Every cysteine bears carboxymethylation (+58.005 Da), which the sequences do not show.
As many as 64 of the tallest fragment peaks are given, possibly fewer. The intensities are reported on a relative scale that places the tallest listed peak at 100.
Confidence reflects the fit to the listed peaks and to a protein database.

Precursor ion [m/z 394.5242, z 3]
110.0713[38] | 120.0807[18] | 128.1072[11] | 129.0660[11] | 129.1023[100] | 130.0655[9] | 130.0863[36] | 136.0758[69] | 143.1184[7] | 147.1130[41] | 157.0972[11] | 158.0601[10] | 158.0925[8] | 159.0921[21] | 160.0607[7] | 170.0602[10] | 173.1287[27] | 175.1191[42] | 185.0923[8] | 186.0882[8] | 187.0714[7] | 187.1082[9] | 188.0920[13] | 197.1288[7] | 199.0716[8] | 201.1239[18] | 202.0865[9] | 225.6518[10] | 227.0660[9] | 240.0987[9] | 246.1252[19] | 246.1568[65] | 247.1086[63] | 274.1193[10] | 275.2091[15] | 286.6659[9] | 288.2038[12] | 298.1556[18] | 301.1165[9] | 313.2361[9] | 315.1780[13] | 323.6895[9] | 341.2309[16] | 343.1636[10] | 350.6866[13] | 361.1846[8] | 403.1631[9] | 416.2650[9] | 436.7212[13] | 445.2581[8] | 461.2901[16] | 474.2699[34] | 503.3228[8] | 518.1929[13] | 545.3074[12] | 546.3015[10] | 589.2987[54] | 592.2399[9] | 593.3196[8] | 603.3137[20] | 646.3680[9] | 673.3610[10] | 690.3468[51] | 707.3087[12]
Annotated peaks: 147.1130 y1; 275.2091 y2; 461.2901 y3; 646.3680 y5; 323.6895 y5++; 129.1023 y1-H2O; 130.0863 y1-NH3; 286.6659 y4-NH3++; 315.1780 y5-NH3++; 436.7212 y7-H2O++; 274.1193 b2-H2O; 403.1631 b3-H2O; 518.1929 b4-H2O; 301.1165 int DGQ; 136.0758 immonium Y; 159.0921 immonium W
Best candidate: QYEDGQWKK [98%]
Molecular formula: C53H76N14O17
Monoisotopic mass: 1180.5513 Da
Error: -0.4 ppm
Share of listed intensity explained: 33%
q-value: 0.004
Species: Homo sapiens
Neutral mass: 1180.551 Da
Further peaks fit a co-eluting peptide: VTDLDAR, charge 2, m/z 395.21; its peaks: 175.1191 y1; 201.1239 b2; 246.1568 y2; 361.1846 y3; 474.2699 y4; 589.2987 y5; 690.3468 y6

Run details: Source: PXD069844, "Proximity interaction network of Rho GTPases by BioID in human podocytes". This one is from Homo sapiens. Sample details: material: immortalized podocytes, streptavidin pulldown; treatment: BioID bait Cdc42; genotype: wild type. The peptides result from digestion with trypsin. Instrument = Orbitrap Fusion.